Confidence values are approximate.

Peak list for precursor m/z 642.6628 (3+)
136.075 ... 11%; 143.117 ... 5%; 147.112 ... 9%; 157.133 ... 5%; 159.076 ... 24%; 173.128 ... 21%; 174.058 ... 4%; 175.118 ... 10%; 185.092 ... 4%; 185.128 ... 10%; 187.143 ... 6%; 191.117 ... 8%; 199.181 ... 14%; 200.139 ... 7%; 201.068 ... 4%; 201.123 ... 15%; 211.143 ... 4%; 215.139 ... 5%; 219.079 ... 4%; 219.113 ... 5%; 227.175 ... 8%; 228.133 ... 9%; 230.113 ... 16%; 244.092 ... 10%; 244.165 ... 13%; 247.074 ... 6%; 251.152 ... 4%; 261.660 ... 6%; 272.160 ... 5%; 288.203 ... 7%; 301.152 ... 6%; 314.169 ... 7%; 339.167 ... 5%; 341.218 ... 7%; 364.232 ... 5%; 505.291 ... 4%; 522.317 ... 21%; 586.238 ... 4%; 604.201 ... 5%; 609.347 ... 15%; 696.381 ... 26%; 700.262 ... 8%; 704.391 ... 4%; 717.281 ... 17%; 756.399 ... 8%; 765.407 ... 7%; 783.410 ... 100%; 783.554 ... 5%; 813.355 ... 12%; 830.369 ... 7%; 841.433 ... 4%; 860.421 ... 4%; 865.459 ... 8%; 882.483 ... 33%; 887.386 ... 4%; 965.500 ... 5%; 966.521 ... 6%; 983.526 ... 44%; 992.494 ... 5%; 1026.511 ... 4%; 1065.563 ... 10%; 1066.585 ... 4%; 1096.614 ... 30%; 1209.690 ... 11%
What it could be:
1. MDNENLLLTVSSSPHIR - secure, 99%
PTMs: none
Calculated mass: 1924.9677 Da
Mass error: -0.6 ppm
Share of listed intensity explained: 70%
Protein: Ion-translocating oxidoreductase complex subunit D (rnfD, E6MFT1)
Residues: 1-17
Organism: Pseudoramibacter alactolyticus
Observed mass: 1924.967 Da
Annotation:
175.118 → y1
288.203 → y2
522.317 → y4
261.660 → y4^2
609.347 → y5
696.381 → y6
783.410 → y7
882.483 → y8
983.526 → y9
1096.614 → y10
1209.690 → y11
247.074 → b2
604.201 → b5
717.281 → b6
830.369 → b7
505.291 → y4-17
765.407 → y7-18
865.459 → y8-17
965.500 → y9-18
700.262 → b6-17
813.355 → b7-17
219.079 → a2
173.128 → internal TV-28
185.092 → internal SP
187.143 → internal LT-28
199.181 → internal LL-28
200.139 → internal NL-28
201.123 → internal TV
215.139 → internal LT
227.175 → internal LL
228.133 → internal NL
244.092 → internal NE
251.152 → internal HI
341.218 → internal NLL

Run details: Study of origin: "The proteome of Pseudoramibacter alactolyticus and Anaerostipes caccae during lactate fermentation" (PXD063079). Organisms in this study: Anaerostipes caccae and Pseudoramibacter alactolyticus. The digestion used trypsin. Measured on Q Exactive (HCD).